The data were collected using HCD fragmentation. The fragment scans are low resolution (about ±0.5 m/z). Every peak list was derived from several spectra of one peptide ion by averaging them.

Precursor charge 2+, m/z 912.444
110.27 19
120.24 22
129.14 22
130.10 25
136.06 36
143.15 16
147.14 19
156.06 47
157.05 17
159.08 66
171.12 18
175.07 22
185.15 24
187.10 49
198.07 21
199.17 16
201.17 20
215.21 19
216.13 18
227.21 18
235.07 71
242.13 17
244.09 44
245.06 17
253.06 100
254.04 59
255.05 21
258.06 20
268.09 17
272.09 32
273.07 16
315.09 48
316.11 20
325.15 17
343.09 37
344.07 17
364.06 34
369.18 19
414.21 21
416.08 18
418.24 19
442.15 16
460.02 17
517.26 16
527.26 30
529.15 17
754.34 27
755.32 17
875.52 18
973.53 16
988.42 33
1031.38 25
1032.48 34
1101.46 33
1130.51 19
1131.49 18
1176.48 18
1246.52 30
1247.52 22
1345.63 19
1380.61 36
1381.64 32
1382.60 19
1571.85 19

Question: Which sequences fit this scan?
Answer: SVADSIDYHIIEVEPH [near certain, 99%]

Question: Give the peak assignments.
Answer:
156.06: y1 +H
253.06: y2 +P
973.53: y8
187.10: b2 +SV
258.06: b3 +A
988.42: b9
1101.46: b10 +I
1571.85: b14
235.07: y2-18
442.15: b5-18
159.08: a2
136.06: imm Y